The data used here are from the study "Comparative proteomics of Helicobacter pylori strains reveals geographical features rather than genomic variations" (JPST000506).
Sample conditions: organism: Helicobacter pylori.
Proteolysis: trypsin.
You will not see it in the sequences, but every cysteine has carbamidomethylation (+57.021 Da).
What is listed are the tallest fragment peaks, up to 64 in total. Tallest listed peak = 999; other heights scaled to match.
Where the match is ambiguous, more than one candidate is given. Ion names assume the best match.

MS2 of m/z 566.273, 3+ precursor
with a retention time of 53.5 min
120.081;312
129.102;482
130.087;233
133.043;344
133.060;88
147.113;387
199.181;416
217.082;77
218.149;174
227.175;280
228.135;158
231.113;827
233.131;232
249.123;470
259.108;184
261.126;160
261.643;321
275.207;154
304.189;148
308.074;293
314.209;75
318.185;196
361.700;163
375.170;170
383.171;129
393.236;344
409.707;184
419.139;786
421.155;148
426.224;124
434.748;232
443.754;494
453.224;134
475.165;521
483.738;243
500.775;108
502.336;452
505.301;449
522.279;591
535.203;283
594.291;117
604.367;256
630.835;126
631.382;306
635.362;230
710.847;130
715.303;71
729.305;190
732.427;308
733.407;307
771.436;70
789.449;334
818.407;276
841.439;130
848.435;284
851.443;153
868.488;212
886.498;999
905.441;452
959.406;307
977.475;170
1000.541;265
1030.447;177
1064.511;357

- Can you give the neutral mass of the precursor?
  That works out to 1695.797 Da: (m/z − 1.00728) × 3.

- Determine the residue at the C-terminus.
  K = lysine.

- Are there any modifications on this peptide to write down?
  Yes; oxidation on M4.

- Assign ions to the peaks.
  120.08  Imm-F
129.10  y1-H2O
130.09  y1-NH3
133.04  Imm-C(cam)
147.11  y1
228.14  GGI internal
249.12  a2
259.11  b2-H2O
275.21  y2
375.17  M(ox)IN internal
419.14  b3-H2O
421.16  CM(ox)I internal
434.75  y9-H2O 2+
443.75  y9 2+
500.78  y10 2+
502.34  y5
535.20  CM(ox)IN internal
630.84  y12 2+
631.38  y6
710.85  y13 2+
732.43  y7
771.44  y8-H2O
789.45  y8
868.49  y9-H2O
886.50  y9
1000.54  y10

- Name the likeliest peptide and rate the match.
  {"EFCM(ox)INPGTEGGIKK": "firm"}
Another precursor seems to contribute: RVHELSEDEVSSIAK, 3+, precursor 566.96. Ions: y2 218.15, b3 393.24, y5 505.30, b4 522.28, y6 604.37, b5 635.36, y7 733.41, y8 848.44, b7 851.44, y9 977.48, y10 1064.51